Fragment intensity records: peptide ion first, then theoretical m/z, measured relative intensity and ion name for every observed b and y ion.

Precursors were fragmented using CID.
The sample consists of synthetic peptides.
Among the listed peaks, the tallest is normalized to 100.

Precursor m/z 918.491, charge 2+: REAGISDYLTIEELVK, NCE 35
286.151 1 b2
357.188 2 b3
359.265 8 y3
414.210 3 b4
488.308 14 y4
503.254 7 b9++
527.294 14 b5
553.777 10 b10++
554.318 4 y9++
610.320 11 b11++
614.326 12 b6
617.350 24 y5
655.348 8 y11++
674.841 18 b12++
729.353 100 b7
730.435 46 y6
739.362 39 b13++
740.401 16 y13++
831.482 24 y7
840.441 11 y15++
845.438 29 b15++
892.416 72 b8
944.566 9 y8
1005.500 32 b9
1106.548 35 b10
1107.630 67 y9
1219.632 36 b11
1222.656 4 y10
1309.689 7 y11
1348.674 31 b12
1422.773 1 y12
1477.717 37 b13
1479.794 5 y13
1550.831 3 y14
1590.801 24 b14
1679.874 5 y15
1689.869 32 b15

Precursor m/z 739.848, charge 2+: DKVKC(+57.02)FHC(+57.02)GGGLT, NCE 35
233.150 1 y2
244.129 3 b2
290.171 1 y3
343.198 8 b3
347.193 1 y4
351.155 1 y7++
404.214 1 y5
424.690 1 y8++
458.229 1 b7++
471.293 3 b4
504.705 1 y9++
538.244 2 b8++
564.245 7 y6
566.755 4 b9++
568.752 1 y10++
595.266 5 b10++
618.287 8 y11++
623.776 14 b11++
631.323 3 b5
680.318 100 b12++
682.334 23 y12++
701.304 15 y7
778.392 6 b6
848.372 8 y8
915.451 18 b7
1008.403 17 y9
1075.481 6 b8
1132.503 2 b9
1136.498 16 y10
1189.524 1 b10
1235.566 7 y11
1246.546 1 b11
1359.630 1 b12

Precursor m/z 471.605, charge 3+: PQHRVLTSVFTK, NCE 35
147.113 3 y1
182.092 1 b3++
198.118 3 y3++
226.119 17 b2
248.160 5 y2
260.143 6 b4++
291.168 1 y5++
309.677 8 b5++
341.692 1 y6++
363.178 2 b3
366.219 19 b6++
395.229 6 y3
398.234 2 y7++
416.743 11 b7++
447.768 1 y8++
460.259 76 b8++
494.297 3 y4
509.793 15 b9++
519.279 5 b4
525.819 13 y9++
581.329 9 y5
583.327 21 b10++
594.348 100 y10++
618.347 4 b5
633.851 19 b11++
658.378 59 y11++
682.377 20 y6
731.431 3 b6
795.461 6 y7
832.479 1 b7
894.529 3 y8
919.511 1 b8
1018.579 2 b9
1050.631 1 y9
1165.648 1 b10
1187.690 1 y10

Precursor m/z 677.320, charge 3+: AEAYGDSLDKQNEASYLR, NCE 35
201.087 6 b2
226.137 1 y3++
269.653 1 y4++
272.124 8 b3
288.203 1 y2
305.171 1 y5++
369.693 1 y6++
426.714 1 y7++
435.187 4 b4
451.266 4 y3
490.743 2 y8++
492.209 1 b5
525.741 1 b10++
538.298 16 y4
554.791 3 y9++
589.770 4 b11++
607.236 3 b6
609.336 32 y5
612.304 9 y10++
646.791 9 b12++
668.846 5 y11++
694.268 3 b7
711.313 22 b13++
712.362 19 y12++
738.378 14 y6
746.831 9 b14++
769.876 10 y13++
790.347 8 b15++
798.387 59 y14++
807.352 2 b8
852.421 7 y7
871.879 5 b16++
879.918 49 y15++
915.437 100 y16++
922.379 3 b9
928.421 1 b17++
979.958 2 y17++
980.480 2 y8
1050.474 2 b10
1108.575 1 y9
1178.532 2 b11
1223.601 1 y10
1292.575 1 b12
1336.686 1 y11
1421.618 1 b13
1423.718 1 y12
1492.655 1 b14

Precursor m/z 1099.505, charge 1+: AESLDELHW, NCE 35
342.156 16 y2
455.240 8 y3
516.230 1 b5
584.283 10 y4
645.273 3 b6
699.310 5 y5
758.357 9 b7
812.394 3 y6
895.416 100 b8
899.426 24 y7
1028.468 1 y8

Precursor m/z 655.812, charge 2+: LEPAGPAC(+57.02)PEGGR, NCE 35
232.140 1 y2
243.134 1 b2
289.162 1 y3
338.148 1 y6++
340.187 1 b3
411.224 1 b4
418.204 1 y4
422.193 1 y8++
450.703 1 y9++
468.245 2 b5
486.222 1 y10++
515.257 2 y5
534.748 100 y11++
565.298 1 b6
599.269 1 y12++
636.335 1 b7
675.288 1 y6
746.325 1 y7
796.366 2 b8
843.378 5 y8
893.419 1 b9
900.399 4 y9
971.436 1 y10
1022.461 1 b10
1068.489 4 y11
1079.483 1 b11
1136.504 1 b12

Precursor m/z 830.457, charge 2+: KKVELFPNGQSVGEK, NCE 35
257.197 2 b2
276.155 1 y2
333.177 5 y3
356.266 3 b3
432.245 2 y4
458.230 1 y9++
485.308 6 b4
507.293 1 b9++
519.277 4 y5
571.322 1 b10++
588.306 1 y11++
598.392 17 b5
614.838 1 b11++
647.336 1 y6
652.828 1 y12++
664.372 2 b12++
692.883 2 b13++
702.362 2 y13++
704.357 5 y7
745.461 56 b6
757.404 22 b14++
766.409 55 y14++
818.400 3 y8
842.513 1 b7
915.453 100 y9
956.556 3 b8
1013.578 2 b9
1062.521 48 y10
1141.636 5 b10
1175.605 18 y11
1228.668 3 b11
1304.648 16 y12
1327.737 8 b12
1384.758 2 b13
1403.717 18 y13
1513.801 3 b14
1531.812 2 y14

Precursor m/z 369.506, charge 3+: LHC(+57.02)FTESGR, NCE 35
126.079 1 b2++
160.090 4 y3++
175.119 14 y1
206.094 1 b3++
224.611 10 y4++
232.140 17 y2
251.150 7 b2
275.135 14 y5++
279.628 4 b4++
319.172 81 y3
330.152 100 b5++
348.669 38 y6++
394.673 54 b6++
411.181 2 b3
428.685 13 y7++
438.189 17 b7++
448.215 92 y4
466.700 6 b8++
497.214 3 y8++
549.263 5 y5
558.249 11 b4
659.297 9 b5
696.331 1 y6
788.340 1 b6